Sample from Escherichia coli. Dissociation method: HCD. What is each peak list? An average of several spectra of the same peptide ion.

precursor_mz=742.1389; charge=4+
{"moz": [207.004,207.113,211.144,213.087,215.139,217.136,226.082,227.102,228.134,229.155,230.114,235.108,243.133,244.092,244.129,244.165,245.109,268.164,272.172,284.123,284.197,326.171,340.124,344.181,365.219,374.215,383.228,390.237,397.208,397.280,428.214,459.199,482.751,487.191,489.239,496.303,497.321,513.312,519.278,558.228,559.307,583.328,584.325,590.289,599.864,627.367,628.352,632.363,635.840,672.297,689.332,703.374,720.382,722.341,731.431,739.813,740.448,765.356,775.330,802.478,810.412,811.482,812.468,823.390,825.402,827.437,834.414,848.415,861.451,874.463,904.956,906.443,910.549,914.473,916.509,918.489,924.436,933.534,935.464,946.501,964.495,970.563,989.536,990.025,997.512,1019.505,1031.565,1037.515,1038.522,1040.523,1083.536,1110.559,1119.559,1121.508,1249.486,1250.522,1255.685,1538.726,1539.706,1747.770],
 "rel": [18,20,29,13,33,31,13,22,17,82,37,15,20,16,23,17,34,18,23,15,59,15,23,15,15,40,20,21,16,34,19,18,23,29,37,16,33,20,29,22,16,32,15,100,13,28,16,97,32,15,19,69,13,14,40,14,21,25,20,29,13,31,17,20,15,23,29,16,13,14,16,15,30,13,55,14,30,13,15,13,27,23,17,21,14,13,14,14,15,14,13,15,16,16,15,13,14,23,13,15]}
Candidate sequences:
* GLILIAANYEQLKPYIDDTMLTDAQR	highly likely
Chemical formula: C132H213N33O42S; Calculated monoisotopic mass: 2964.5267 Da; Share of listed intensity explained: 18%; Cleavages seen: 9 of 25; Residues whose order the peaks leave open: G1-I3, I5-K13, P14-D18, A24-R26
Labelled peaks:
m/z 374.215: y3
m/z 489.239: y4
m/z 590.289: y5
m/z 703.374: y6
m/z 834.414: y7
m/z 935.464: y8
m/z 1538.726: y13
m/z 284.197: b3
m/z 397.280: b4
m/z 825.402: y14-NH3++
m/z 1539.706: y13 iso1